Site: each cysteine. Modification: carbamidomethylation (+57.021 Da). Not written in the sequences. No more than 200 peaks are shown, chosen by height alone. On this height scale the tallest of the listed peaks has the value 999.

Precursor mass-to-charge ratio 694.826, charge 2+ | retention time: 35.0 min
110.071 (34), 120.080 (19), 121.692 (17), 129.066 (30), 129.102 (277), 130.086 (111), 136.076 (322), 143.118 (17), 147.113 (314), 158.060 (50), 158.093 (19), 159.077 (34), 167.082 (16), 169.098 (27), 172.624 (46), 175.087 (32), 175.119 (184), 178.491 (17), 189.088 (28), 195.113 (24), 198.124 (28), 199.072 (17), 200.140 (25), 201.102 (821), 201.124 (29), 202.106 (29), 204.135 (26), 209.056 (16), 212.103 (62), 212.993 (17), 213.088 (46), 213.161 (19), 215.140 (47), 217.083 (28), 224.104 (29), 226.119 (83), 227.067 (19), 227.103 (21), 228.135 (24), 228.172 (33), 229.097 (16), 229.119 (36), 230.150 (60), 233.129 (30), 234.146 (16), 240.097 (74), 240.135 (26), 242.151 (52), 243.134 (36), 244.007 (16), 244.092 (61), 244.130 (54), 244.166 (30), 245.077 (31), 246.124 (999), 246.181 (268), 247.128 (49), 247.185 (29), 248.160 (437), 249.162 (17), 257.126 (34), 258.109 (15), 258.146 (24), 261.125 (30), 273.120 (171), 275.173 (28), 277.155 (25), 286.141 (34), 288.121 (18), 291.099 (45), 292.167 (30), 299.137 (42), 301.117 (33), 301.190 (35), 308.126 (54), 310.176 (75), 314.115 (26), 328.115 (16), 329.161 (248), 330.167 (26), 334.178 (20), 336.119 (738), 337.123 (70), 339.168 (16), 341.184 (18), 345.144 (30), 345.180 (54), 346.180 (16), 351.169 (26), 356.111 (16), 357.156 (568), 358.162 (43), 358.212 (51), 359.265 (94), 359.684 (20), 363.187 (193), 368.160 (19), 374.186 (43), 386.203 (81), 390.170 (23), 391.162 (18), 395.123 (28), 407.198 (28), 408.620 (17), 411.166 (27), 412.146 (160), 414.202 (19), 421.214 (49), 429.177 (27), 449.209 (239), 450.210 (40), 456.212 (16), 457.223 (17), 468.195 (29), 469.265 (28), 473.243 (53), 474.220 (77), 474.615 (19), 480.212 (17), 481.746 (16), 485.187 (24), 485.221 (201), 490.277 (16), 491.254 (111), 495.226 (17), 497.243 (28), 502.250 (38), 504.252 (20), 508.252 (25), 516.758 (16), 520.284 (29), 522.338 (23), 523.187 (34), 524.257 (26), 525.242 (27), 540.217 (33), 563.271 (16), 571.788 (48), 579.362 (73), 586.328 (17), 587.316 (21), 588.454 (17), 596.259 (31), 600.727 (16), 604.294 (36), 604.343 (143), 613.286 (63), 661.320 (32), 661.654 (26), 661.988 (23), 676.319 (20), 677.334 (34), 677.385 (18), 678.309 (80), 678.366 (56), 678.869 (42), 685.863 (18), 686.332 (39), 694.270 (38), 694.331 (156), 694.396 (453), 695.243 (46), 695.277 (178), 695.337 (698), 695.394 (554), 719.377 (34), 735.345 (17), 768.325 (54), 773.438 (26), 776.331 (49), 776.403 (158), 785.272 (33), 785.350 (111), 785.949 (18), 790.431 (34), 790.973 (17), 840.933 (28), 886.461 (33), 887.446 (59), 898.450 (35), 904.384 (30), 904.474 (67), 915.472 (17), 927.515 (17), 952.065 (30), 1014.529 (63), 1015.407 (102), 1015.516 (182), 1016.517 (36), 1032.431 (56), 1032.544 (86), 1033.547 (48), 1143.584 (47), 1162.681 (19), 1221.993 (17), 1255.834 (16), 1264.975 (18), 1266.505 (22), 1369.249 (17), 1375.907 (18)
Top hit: [Acetyl]-WQQQGDLQDTK
How sure: 99%
Modifications: acetylation on the N-terminus
Share of listed intensity explained: 23%
Bond coverage: 5 of 10
Species: Homo sapiens
Observed mass: 1387.637 Da
Stretches of unproven order: Q3-Q8
Annotated peaks: y1-H2O+ (129.10), y1-NH3+ (130.09), y1+ (147.11), a1+ (201.10), a1+ isotope (202.11), b1+ (229.10), y2-H2O+ (230.15), y2+ (248.16), y2+ isotope (249.16), internal-GDL (286.14), internal-QGD (301.12), a2+ (329.16), a2+ isotope (330.17), y3-H2O+ (345.18), y3-H2O+ isotope (346.18), b2+ (357.16), b2+ isotope (358.16), y3+ (363.19), a3+ (457.22), y4-NH3+ (474.22)

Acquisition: The biological material was derived from Homo sapiens. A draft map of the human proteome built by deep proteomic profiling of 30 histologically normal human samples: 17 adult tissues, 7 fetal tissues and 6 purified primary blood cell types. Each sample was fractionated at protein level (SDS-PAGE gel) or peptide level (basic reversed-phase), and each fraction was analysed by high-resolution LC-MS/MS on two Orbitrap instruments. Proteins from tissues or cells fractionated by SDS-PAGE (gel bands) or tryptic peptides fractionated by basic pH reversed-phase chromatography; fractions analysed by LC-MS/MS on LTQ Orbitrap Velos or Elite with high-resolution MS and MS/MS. Sample details: clinical group: histologically normal; time: adult; material: adrenal gland; extract: SDS-PAGE gel protein fractionation; method: gel fractionation, LTQ Orbitrap Elite; fraction: 10. The digest was prepared with trypsin. Fragmentation: HCD.